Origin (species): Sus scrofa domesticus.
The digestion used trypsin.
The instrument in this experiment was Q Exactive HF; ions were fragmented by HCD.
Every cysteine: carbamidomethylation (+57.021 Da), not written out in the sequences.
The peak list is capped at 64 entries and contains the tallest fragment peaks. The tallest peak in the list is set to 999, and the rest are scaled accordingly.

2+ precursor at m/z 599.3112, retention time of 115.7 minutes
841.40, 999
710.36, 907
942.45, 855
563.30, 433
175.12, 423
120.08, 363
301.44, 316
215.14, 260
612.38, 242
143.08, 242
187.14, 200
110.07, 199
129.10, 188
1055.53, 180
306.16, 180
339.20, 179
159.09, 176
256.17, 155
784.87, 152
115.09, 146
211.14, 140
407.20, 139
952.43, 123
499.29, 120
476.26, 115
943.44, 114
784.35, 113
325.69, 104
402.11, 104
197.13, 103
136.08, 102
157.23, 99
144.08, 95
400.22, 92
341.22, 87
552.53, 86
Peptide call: AALTMFSAVMR
How sure: firm
PTMs: none
Elemental formula: C52H88N14O14S2
Calculated monoisotopic mass: 1196.6046 Da
Mass error: +2.7 ppm
Explained intensity: 67%
Bond coverage: 8 of 10
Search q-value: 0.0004
Observed mass: 1196.608 Da
What each peak is: 115.09 a2, 120.08 immonium F, 143.08 b2, 175.12 y1, 187.14 int(LT-CO), 197.13 int(LT-H2O), 215.14 int(LT), 256.17 b3, 306.16 y2, 339.20 b4-H2O, 476.26 y4, 563.30 y5, 710.36 y6, 841.40 y7, 942.45 y8, 1055.53 y9